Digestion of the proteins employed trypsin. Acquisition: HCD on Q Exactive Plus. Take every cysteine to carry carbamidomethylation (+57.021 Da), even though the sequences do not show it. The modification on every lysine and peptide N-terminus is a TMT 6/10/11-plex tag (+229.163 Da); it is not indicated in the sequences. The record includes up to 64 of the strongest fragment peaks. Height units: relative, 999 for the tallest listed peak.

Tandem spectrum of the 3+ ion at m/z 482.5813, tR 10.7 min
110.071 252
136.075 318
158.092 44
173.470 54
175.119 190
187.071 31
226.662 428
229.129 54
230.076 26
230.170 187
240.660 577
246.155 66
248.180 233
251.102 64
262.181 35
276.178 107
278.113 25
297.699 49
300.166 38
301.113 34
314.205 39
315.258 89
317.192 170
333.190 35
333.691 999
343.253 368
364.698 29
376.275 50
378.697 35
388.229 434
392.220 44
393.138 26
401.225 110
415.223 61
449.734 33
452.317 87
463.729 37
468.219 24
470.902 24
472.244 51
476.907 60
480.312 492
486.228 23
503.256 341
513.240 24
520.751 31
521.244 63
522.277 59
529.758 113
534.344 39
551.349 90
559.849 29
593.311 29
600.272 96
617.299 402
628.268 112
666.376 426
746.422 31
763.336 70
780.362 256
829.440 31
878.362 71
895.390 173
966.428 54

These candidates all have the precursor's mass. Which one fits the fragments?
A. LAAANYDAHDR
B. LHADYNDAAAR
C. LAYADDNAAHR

Option: B; peptide: LHADYNDAAAR. b and y ions with a match: 2 for A, 20 for B and 2 for C.

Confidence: 99%
Matched peaks:
mz,ion
110.071,imm H
136.075,imm Y
158.092,y1-NH3
175.119,y1
187.071,AD internal
229.129,y2-NH3
230.076,ND internal
230.170,cleaved tag
240.660,b2(2+)
246.155,y2
276.178,b3(2+)
278.113,YN internal
300.166,y3-NH3
301.113,NDA internal
315.258,a1
317.192,y3
333.691,b4(2+)
343.253,b1
388.229,y4
393.138,DYN internal
415.223,b5(2+)
452.317,a2
463.729,b6-NH3(2+)
472.244,b6(2+)
476.907,p-NH3(3+)
480.312,b2
486.228,y5-NH3
503.256,y5
520.751,b7-H2O(2+)
521.244,b7-NH3(2+)
529.758,b7(2+)
551.349,b3
600.272,y6-NH3
617.299,y6
666.376,b4
763.336,y7-NH3
780.362,y7
829.440,b5
878.362,y8-NH3
895.390,y8
966.428,y9